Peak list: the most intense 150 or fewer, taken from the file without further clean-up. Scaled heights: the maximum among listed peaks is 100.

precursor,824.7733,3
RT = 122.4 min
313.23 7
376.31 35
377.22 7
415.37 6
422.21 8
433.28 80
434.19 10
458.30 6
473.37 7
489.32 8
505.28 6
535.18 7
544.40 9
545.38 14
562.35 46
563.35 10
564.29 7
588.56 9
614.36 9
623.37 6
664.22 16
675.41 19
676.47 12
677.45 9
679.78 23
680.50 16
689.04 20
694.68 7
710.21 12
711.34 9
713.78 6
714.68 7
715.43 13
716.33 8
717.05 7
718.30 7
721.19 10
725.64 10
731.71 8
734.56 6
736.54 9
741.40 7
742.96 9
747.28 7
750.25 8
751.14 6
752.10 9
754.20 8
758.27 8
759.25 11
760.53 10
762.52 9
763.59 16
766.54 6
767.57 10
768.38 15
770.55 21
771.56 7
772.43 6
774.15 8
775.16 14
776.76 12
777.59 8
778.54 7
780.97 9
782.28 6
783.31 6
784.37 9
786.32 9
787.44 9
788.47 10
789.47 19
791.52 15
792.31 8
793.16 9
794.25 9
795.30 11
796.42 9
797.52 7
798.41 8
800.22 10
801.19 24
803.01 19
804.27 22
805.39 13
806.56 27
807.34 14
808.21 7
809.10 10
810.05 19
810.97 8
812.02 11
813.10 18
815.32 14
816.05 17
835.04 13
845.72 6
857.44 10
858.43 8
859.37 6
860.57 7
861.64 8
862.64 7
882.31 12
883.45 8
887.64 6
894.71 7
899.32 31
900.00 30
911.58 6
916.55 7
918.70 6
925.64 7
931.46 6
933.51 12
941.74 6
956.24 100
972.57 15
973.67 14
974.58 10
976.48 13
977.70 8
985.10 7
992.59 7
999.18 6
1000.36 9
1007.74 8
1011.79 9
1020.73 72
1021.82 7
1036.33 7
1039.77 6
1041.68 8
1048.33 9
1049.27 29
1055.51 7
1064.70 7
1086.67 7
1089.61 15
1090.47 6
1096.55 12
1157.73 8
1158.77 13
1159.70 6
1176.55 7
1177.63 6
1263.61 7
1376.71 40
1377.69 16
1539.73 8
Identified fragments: y(1) 376.31 | y(2) 433.28 | y(3) 562.35 | y(4) 675.41 | y(6) 933.51 | y(7) 1096.55 | y(16)++ 1064.70 | b(2) 458.30 | b(6) 976.48 | b(7) 1089.61 | b(8) 1176.55 | b(9) 1263.61 | b(10) 1376.71 | b(10)++ 689.04 | b(11) 1539.73 | b(11)++ 770.55 | b(12)++ 835.04 | b(13)++ 899.32 | b(14)++ 956.24 | b(15)++ 1020.73 | b(16)++ 1049.27 | y(5)-NH3 787.44 | y(1) isotope 377.22 | y(2) isotope 434.19 | y(3) isotope 563.35 | b(7) isotope 1090.47 | b(8) isotope 1177.63 | b(10) isotope 1377.69
Best hit: (tmt)-DLPEEYLSSIYEEIEGK(tmt)
Match confidence: near certain
PTMs: a TMT 6/10/11-plex tag on the N-terminus and a TMT 6/10/11-plex tag on K17; Calculated monoisotopic mass: 2471.2725 Da; Bonds covered: 13 of 16; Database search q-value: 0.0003; Protein: Brefeldin A-inhibited guanine nucleotide-exchange protein 2 (ARFGEF2, Q9Y6D5); Location: 809-825; Protein's organism: Homo sapiens

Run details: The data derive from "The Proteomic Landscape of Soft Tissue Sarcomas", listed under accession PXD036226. Taxon: Homo sapiens. Sample conditions: material: formalin-fixed paraffin-embedded tumour tissue; clinical group: soft tissue sarcoma; mixed: 10 sarcoma patient samples plus pooled reference; fraction: high-pH fraction 04. The digesting enzyme was trypsin. Instrument: Orbitrap Fusion Lumos; fragmentation: CID. The fragment scans are low resolution (about ±0.5 m/z).